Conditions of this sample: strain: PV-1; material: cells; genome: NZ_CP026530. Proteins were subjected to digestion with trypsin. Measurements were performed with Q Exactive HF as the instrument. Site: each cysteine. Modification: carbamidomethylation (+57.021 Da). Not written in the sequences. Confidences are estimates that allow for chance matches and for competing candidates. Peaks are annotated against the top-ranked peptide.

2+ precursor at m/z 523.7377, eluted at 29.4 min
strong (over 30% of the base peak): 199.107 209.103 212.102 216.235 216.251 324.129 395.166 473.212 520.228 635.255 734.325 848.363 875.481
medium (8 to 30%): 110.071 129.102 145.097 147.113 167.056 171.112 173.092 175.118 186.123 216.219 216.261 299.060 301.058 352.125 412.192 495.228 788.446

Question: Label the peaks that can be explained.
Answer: 175.118: y(1) +R, 520.228: y(4) +NCA, 635.255: y(5) +D, 734.325: y(6) +V, 848.363: y(7) +N, 473.212: y(8)^2+ +P, 199.107: b(2) +TP, 171.112: a(2), 212.102: internal PN

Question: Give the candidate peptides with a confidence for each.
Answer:
- TPNVDNCAR (99%)

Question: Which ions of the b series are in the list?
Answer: b2.

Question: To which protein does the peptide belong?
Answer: Molybdopterin oxidoreductase (NAMH_1314, B9L5R9, Nautilia profundicola), residues 150 to 158.